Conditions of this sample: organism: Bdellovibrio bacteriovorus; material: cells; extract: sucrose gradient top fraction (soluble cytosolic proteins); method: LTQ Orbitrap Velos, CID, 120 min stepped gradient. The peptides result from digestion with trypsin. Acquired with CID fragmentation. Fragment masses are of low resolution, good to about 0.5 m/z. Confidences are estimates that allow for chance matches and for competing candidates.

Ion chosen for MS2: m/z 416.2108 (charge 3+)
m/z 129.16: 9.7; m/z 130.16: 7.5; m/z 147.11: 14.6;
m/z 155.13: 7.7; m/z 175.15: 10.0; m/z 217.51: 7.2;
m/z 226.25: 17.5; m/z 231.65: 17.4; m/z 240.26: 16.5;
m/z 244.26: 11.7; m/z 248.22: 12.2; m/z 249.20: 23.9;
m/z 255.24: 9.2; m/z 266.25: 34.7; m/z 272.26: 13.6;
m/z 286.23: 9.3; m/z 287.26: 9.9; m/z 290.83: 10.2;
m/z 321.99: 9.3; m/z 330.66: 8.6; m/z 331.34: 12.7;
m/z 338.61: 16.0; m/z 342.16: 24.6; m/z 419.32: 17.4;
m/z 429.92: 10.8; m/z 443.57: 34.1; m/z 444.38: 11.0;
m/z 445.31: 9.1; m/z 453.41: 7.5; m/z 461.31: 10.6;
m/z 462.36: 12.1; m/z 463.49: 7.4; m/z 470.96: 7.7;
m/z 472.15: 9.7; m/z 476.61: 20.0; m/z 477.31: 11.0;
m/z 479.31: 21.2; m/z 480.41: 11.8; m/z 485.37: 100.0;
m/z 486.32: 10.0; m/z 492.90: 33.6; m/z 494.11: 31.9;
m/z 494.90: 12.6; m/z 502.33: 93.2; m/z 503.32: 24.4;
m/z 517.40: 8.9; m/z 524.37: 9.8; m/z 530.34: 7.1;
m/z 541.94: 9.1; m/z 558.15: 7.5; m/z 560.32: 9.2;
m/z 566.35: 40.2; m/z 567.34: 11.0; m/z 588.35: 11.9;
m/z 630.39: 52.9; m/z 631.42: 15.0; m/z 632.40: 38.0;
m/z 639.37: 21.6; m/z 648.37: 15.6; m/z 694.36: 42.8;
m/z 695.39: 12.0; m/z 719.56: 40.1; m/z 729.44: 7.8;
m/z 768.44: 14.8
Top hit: RANHEDYTIK - high, 99%
PTMs: none
Molecular formula: C53H83N17O18
Precursor mass error: +0.3 ppm
Backbone bonds with an ion: 6 of 9
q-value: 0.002
Measured neutral mass: 1245.611 Da
Order not fixed by the main ion series: R1-N3, T8-I9
Ion assignments: a1 or y1-H2O at 129.16; y1 at 147.11; b4^2+ at 240.26; b3 at 342.16; b7^2+ at 443.57; y7^2+ at 453.41; b4-H2O at 461.31; b4 at 479.31; b8-H2O^2+ at 485.37; y4 at 524.37; y5 at 639.37; y6 at 768.44